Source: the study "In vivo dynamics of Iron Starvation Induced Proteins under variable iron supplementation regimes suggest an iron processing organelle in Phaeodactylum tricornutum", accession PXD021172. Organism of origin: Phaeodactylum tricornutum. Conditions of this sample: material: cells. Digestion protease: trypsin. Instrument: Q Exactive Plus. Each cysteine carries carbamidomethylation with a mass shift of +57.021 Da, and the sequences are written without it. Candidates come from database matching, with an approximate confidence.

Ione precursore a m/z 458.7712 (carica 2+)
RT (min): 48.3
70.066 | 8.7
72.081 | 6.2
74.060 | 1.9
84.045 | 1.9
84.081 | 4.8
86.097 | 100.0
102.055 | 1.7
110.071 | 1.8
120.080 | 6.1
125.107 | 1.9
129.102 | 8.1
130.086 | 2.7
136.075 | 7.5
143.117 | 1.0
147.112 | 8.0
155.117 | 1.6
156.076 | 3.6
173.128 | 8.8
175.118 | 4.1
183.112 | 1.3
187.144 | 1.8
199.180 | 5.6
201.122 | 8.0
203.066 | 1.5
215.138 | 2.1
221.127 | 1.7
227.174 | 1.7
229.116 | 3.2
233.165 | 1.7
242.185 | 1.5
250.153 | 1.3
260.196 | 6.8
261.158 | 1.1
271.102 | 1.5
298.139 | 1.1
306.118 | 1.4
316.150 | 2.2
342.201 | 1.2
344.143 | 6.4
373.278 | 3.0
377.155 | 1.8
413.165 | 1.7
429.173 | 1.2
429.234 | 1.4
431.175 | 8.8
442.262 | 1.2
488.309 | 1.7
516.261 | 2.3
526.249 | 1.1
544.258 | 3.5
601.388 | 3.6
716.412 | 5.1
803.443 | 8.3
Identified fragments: imm(K-17) at 84.081; imm(L/I) at 86.097; y(1)-18 at 129.102; y(1)-17 at 130.086; y(1) at 147.112; a(2) at 173.128; b(2)-18 at 183.112; internal IL-28 at 199.180; b(2) at 201.122; internal SD at 203.066; internal IL at 227.174; internal DL at 229.116; y(2)-18 at 242.185; y(2) at 260.196; b(3)-18 at 298.139; b(3) at 316.150; internal LDI at 342.201; internal DLD at 344.143; y(3) at 373.278; b(4) at 429.234; internal SDLD at 431.175; y(4) at 488.309; a(5) at 516.261; b(5)-18 at 526.249; b(5) at 544.258; y(5) at 601.388; y(6) at 716.412; y(7) at 803.443
Match: LSDLDILK
Est. probability: 0.99
Elemental formula: C41H73N9O14; Monoisotopic mass: 915.5277 Da; Error: +0.2 ppm; Matched intensity: 76%; Bonds covered: 7 of 7; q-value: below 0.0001; Protein: Protein translocase subunit SecA (secA, A0T0G5); Organism: Phaeodactylum tricornutum; Precursor neutral mass: 915.528 Da; Order not shown by the fragments: none